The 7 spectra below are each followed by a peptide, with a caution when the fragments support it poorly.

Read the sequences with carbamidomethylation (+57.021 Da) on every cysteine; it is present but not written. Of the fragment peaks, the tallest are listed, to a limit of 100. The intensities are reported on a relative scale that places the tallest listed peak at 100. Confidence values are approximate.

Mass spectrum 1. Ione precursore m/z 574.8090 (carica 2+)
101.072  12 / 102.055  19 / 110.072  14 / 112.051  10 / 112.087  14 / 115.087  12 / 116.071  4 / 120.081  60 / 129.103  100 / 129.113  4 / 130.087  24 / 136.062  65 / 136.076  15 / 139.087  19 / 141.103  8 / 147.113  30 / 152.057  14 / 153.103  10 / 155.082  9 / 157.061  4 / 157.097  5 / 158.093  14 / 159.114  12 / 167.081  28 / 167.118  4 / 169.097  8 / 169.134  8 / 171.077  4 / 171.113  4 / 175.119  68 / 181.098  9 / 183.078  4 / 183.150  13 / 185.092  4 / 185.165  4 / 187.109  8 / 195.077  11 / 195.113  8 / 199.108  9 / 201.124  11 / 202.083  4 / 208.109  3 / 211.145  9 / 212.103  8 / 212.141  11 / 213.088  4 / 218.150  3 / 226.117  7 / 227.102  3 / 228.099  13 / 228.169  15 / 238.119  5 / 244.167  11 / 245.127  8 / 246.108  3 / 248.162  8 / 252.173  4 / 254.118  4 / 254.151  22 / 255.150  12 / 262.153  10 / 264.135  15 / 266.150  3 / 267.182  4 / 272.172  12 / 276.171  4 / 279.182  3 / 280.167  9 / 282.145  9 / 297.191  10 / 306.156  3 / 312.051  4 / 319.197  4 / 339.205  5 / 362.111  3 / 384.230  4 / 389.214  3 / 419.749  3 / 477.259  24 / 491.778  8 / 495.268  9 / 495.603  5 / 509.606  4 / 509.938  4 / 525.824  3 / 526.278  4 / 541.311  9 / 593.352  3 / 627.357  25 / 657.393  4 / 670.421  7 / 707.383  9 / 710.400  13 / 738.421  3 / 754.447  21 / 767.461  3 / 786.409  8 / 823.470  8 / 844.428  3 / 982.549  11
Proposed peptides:
  KVS[Phospho]PPLQATK - 0.90
Peak identities: {"101.07": "imm(Q)", "129.10": "y1-H2O", "130.09": "y1-NH3", "147.11": "y1", "211.15": "b2-NH3", "228.17": "b2", "248.16": "y2", "297.19": "b3-H3PO4", "319.20": "y3", "525.82": "precursor-H3PO4(2+)", "657.39": "y6", "754.45": "y7", "823.47": "y8-H3PO4"}

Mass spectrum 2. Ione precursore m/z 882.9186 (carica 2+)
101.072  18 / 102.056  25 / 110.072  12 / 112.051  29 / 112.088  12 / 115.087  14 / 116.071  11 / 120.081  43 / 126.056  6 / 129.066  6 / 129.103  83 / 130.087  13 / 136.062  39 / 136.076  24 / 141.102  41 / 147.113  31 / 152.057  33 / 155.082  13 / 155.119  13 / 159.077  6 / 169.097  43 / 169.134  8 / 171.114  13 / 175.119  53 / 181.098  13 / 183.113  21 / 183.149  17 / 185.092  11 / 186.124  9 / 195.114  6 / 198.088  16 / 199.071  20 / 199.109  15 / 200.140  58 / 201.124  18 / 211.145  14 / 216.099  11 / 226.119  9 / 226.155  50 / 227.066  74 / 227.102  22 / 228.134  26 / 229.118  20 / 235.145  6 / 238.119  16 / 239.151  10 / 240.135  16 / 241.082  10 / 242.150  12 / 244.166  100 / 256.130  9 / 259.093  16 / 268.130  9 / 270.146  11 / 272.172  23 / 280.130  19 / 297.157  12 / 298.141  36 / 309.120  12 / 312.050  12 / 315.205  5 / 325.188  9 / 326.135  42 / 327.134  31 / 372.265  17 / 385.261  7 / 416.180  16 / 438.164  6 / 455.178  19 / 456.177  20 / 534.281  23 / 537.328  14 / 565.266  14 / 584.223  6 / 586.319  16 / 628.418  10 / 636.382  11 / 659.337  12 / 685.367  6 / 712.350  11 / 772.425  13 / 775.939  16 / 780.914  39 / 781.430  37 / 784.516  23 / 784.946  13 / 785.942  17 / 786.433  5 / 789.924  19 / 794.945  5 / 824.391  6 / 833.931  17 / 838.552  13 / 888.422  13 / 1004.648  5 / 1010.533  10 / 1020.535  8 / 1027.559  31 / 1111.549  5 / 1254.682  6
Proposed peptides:
  APEPTS[Phospho]PS[Phospho]PIKQKPK - 0.90
  APEPT[Phospho]SPS[Phospho]PIKQKPK - 0.05
Peak identities (top candidate): {"101.07": "imm(Q)", "102.06": "imm(E)", "129.10": "y1-H2O", "130.09": "y1-NH3", "141.10": "a2", "147.11": "y1", "169.10": "b2", "226.16": "y2-H2O", "244.17": "y2", "270.15": "a3", "280.13": "b3-H2O", "298.14": "b3", "372.27": "y3", "565.27": "b6-H3PO4", "586.32": "y10-H3PO4(2+)", "628.42": "y5", "685.37": "y12-H3PO4(2+)", "712.35": "b13-H3PO4(2+)", "833.93": "precursor-H3PO4(2+)", "838.55": "y7"}

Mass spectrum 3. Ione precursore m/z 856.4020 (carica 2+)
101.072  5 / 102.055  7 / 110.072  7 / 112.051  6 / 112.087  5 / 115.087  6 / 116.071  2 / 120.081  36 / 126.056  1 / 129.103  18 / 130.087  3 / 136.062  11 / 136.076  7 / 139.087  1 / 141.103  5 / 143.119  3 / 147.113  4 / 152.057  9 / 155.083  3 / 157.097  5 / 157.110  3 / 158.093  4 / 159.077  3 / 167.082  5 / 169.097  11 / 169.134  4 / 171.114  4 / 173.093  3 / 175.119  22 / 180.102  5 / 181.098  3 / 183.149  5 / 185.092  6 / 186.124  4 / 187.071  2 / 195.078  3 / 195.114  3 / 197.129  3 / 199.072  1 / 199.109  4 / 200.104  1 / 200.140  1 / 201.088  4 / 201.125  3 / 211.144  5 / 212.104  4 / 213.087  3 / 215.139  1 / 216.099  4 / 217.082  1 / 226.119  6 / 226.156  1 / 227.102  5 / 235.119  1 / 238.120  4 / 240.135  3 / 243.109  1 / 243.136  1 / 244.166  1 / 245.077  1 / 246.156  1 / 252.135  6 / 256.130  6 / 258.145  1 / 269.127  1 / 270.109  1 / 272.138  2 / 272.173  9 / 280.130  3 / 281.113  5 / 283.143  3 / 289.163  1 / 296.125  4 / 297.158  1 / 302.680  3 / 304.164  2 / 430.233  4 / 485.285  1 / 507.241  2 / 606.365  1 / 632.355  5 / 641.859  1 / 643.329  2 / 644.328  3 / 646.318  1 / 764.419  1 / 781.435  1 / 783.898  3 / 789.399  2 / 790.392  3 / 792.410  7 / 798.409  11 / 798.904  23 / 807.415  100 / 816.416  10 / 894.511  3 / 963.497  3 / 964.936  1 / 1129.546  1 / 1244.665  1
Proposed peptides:
  RAGLSPAQIS[Phospho]GSMSNR - 0.50
  RAGLSPAQISGS[Phospho]MSNR - 0.30
  something else - 0.20
Peak identities (top candidate): {"101.07": "imm(Q)", "112.09": "imm(R-NH3)", "157.11": "y1-H2O", "158.09": "y1-NH3", "175.12": "y1", "238.12": "internal SPA-H2O", "240.14": "internal GLS-H2O", "256.13": "internal SPA", "258.15": "internal GLS", "272.14": "y2-NH3", "289.16": "y2", "297.16": "internal PAQ", "485.29": "b5", "507.24": "y4", "764.42": "b8-NH3", "781.44": "b8", "807.42": "precursor-H3PO4(2+)", "894.51": "b9", "1129.55": "y11-H3PO4"}

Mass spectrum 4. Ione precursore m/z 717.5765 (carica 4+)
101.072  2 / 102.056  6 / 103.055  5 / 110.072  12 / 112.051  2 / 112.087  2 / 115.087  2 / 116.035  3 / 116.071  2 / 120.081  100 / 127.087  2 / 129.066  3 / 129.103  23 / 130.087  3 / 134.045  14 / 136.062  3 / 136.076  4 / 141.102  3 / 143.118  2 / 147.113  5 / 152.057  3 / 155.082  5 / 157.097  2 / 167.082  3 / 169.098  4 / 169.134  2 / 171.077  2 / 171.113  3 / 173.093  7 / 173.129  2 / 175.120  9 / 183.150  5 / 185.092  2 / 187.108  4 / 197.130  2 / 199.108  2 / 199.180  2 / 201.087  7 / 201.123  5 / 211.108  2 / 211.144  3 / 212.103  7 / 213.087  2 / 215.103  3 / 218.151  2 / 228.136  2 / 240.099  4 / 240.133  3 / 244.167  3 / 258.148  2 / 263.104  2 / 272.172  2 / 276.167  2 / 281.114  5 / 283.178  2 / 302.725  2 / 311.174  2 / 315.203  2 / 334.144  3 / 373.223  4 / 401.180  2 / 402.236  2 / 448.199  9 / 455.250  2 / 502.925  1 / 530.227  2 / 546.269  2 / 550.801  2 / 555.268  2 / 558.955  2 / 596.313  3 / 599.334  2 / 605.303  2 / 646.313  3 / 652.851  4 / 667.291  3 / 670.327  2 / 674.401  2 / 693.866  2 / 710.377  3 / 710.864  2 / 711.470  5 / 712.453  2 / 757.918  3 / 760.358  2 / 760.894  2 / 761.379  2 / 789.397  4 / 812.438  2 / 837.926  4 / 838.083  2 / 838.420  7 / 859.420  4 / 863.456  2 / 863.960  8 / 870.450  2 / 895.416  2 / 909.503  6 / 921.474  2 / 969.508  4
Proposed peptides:
  S[Phospho]TSPSREHGSSPGTDITTNSSTRPATR - 0.25
  STS[Phospho]PSREHGSSPGTDITTNSSTRPATR - 0.25
  STSPSREHGSS[Phospho]PGTDITTNSSTRPATR - 0.20
  ST[Phospho]SPSREHGSSPGTDITTNSSTRPATR - 0.10
  something else - 0.20
Peak identities (top candidate): {"102.06": "imm(E)", "110.07": "imm(H)", "112.09": "imm(R-NH3)", "171.08": "b2-H3PO4", "175.12": "y1", "276.17": "y2", "558.96": "y16(3+)", "596.31": "y11(2+)", "652.85": "y12(2+)", "710.38": "y13(2+)", "760.89": "y14(2+)", "789.40": "y15(2+)", "837.93": "y16(2+)", "838.08": "y24(3+)"}

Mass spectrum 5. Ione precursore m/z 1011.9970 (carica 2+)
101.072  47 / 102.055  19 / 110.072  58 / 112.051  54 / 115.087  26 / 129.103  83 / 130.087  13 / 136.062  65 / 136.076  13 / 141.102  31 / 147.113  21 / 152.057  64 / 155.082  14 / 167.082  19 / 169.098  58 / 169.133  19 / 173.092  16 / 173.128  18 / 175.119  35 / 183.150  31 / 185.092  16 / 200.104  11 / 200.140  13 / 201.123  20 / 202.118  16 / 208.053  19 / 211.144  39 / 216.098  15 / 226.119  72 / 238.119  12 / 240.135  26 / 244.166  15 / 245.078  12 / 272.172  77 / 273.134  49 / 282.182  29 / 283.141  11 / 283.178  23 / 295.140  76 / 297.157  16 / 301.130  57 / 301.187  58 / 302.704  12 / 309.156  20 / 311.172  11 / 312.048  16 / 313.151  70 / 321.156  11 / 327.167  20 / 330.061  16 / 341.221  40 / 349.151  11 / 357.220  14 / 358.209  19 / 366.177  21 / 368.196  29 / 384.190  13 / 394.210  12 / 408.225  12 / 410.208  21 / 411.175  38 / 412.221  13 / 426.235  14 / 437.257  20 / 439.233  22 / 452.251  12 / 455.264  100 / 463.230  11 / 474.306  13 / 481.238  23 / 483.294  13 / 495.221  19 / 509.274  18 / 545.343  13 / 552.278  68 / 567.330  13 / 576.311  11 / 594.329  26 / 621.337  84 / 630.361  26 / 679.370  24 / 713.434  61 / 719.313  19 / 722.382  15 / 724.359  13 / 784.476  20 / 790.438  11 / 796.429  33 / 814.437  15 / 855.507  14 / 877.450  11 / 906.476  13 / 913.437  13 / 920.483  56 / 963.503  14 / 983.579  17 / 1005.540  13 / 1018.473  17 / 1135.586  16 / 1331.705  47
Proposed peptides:
  LPAPSQPVSQPTTPS[Phospho]PGPGK - 0.99
Peak identities: {"101.07": "imm(Q)", "129.10": "y1-H2O", "130.09": "y1-NH3", "147.11": "y1", "183.15": "a2", "211.14": "b2", "282.18": "b3", "283.18": "y3-H2O", "295.14": "internal PSQ-H2O", "301.19": "y3", "309.16": "internal PGPG", "313.15": "internal PSQ", "327.17": "internal QPT", "358.21": "y4", "384.19": "internal APSQ", "412.22": "internal SQPV", "455.26": "y5", "481.24": "internal PAPSQ", "509.27": "internal PSQPV", "576.31": "b6-H2O", "594.33": "b6", "621.34": "y7-H3PO4", "719.31": "y7", "722.38": "y8-H3PO4", "790.44": "b8", "906.48": "y19-H3PO4(2+)", "920.48": "y10-H3PO4", "1005.54": "b10", "1018.47": "y10", "1135.59": "y12-H3PO4", "1331.71": "y14-H3PO4"}

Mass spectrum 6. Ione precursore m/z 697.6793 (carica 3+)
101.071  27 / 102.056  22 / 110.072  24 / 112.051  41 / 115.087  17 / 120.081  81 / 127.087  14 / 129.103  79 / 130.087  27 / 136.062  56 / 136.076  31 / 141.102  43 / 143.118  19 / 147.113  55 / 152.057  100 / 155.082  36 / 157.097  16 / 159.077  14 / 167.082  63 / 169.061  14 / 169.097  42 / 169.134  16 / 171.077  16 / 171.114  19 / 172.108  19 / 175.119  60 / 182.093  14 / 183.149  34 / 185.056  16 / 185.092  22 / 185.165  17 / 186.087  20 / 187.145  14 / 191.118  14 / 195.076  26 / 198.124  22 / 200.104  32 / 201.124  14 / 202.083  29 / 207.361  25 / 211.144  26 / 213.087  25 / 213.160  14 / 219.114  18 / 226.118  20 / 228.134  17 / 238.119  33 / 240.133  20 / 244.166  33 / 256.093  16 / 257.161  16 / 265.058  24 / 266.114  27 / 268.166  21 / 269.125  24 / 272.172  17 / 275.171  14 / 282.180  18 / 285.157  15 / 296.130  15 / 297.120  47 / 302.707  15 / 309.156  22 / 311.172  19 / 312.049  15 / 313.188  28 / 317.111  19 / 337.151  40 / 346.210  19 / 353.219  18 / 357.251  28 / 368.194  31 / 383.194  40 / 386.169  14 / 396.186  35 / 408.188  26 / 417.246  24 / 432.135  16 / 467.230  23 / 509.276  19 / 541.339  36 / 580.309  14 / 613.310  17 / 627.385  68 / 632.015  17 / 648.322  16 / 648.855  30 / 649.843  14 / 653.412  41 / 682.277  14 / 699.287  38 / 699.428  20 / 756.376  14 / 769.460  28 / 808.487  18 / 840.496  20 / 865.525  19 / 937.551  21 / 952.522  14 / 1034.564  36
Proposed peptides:
  QGGAVAFASTPS[Phospho]PAAAPIAAQK - 0.55
  QGGAVAFAST[Phospho]PSPAAAPIAAQK - 0.25
  QGGAVAFAS[Phospho]TPSPAAAPIAAQK - 0.10
Peak identities (top candidate): {"101.07": "a1", "120.08": "imm(F)", "129.10": "y1-H2O", "130.09": "y1-NH3", "147.11": "y1", "169.06": "b2-NH3", "186.09": "b2", "228.13": "internal GAV", "240.13": "internal PAA", "257.16": "y2-H2O", "275.17": "y2", "282.18": "internal API", "285.16": "internal GGAV", "297.12": "b4-NH3", "311.17": "internal PAAA", "346.21": "y3", "353.22": "internal AAPI", "396.19": "b5-NH3", "417.25": "y4", "467.23": "b6-NH3", "613.31": "b7-H2O", "627.39": "y6", "769.46": "y8", "840.50": "y9", "937.55": "y10"}

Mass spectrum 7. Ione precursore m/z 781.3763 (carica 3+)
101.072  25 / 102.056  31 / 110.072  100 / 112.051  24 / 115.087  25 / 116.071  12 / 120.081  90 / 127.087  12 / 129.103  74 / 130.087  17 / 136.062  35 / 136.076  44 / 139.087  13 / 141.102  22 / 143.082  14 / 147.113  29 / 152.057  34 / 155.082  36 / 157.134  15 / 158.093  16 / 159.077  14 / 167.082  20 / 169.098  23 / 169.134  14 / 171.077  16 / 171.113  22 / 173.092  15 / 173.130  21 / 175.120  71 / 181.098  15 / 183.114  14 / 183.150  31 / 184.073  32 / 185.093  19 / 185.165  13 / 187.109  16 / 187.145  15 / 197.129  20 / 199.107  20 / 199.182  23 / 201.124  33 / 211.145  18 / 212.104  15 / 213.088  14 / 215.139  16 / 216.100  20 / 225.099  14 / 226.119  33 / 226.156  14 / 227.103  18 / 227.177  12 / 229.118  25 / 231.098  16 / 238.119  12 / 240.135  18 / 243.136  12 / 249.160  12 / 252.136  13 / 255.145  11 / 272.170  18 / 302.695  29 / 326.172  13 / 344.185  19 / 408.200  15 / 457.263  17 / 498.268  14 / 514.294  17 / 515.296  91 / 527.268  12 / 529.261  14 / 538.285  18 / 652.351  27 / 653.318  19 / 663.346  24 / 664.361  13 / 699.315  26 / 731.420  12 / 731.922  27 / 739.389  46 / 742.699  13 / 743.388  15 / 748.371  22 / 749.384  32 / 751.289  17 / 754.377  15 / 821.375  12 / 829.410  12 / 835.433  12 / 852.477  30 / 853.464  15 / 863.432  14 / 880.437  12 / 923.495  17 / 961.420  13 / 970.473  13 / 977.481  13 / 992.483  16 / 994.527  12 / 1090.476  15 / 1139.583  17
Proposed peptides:
  [Gln->pyro-Glu]-QRASTS[Phospho]GPIELDTALSHPGSVR - 0.60
  [Gln->pyro-Glu]-QRAS[Phospho]TSGPIELDTALSHPGSVR - 0.25
  something else - 0.15
Peak identities (top candidate): {"101.07": "imm(Q)", "102.06": "imm(E)", "110.07": "imm(H)", "158.09": "y1-NH3", "175.12": "y1", "408.20": "b4-H2O", "498.27": "y5-NH3", "515.30": "y5", "527.27": "b5", "652.35": "y6", "739.39": "y7", "751.29": "b7", "835.43": "y8-NH3", "852.48": "y8", "863.43": "b9-H3PO4", "923.50": "y9", "961.42": "b9", "992.48": "b10-H3PO4", "1090.48": "b10", "1139.58": "y11"}

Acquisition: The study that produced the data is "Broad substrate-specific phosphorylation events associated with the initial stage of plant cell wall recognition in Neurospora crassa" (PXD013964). Origin (species): Neurospora crassa. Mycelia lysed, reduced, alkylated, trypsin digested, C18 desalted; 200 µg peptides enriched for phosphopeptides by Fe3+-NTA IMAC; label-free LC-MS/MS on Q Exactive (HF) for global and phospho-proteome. Digestion protease: trypsin.